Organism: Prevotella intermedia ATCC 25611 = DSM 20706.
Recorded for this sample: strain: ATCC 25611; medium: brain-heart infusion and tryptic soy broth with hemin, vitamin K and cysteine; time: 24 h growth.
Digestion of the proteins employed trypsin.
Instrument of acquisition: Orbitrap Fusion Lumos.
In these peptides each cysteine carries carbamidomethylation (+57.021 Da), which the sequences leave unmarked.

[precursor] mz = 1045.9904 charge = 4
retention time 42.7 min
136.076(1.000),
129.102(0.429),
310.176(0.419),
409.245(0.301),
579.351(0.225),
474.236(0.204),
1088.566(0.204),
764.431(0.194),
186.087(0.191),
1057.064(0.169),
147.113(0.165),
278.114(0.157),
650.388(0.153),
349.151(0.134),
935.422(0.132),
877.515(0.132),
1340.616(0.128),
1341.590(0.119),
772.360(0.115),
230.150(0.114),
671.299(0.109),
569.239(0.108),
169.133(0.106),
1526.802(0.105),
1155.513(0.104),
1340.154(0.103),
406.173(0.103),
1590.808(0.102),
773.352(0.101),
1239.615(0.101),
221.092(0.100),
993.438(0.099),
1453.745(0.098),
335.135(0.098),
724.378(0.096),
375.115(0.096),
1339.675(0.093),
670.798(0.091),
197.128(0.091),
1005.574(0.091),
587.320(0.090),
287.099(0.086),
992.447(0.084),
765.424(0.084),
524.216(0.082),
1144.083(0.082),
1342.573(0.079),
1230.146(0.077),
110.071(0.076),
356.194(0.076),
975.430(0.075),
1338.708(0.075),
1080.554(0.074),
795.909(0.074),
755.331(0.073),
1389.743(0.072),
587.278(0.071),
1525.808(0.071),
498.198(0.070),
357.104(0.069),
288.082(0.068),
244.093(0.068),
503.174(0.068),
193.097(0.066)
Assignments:
m/z 136.076: Y immonium
m/z 129.102: y1-H2O
m/z 310.176: y2
m/z 409.245: y3
m/z 579.351: y5
m/z 474.236: internal PVYN
m/z 1088.566: y19^2+
m/z 764.431: y7
m/z 186.087: internal GQ
m/z 147.113: y1
m/z 278.114: internal YN
m/z 650.388: y6
m/z 349.151: internal GQY
m/z 935.422: b9
m/z 877.515: y8
m/z 772.360: b8
m/z 230.150: b2
m/z 671.299: b13^2+ M+1
m/z 169.133: internal PV-CO
m/z 1526.802: y14-CH4SO M+1
m/z 1155.513: b11
m/z 406.173: internal GQYG
m/z 221.092: internal YG
m/z 335.135: internal GYN
m/z 724.378: internal PVYNIH
m/z 375.115: internal SN[Deamidated]GD
m/z 670.798: b13^2+
m/z 197.128: internal PV
m/z 1005.574: y9
m/z 587.320: internal PVYNI
m/z 287.099: internal NDG
m/z 992.447: b10
m/z 1144.083: y20-NH3^2+
m/z 110.071: H immonium
m/z 356.194: internal QLN
m/z 1338.708: y12
m/z 755.331: b8-NH3
m/z 587.278: b6
m/z 1525.808: y14-CH4SO
m/z 498.198: internal YGYN
m/z 288.082: internal N[Deamidated]GD
m/z 244.093: internal DQ
m/z 193.097: internal YG-CO
Likeliest peptide: TKNDGAGQYGYNAYSN[Deamidated]GDQPVYNIHNSM[Oxidation]VQLNAGIVYK, probability 35%; or TKNDGAGQYGYNAYSNGDQPVYNIHNSM[Oxidation]VQLNAGIVYK picked at isotope +1, probability 25%; or TKNDGAGQYGYNAYSNGDQPVYNIHN[Deamidated]SM[Oxidation]VQLNAGIVYK, probability 20%; or TKNDGAGQYGYN[Deamidated]AYSNGDQPVYNIHNSM[Oxidation]VQLNAGIVYK, probability 5%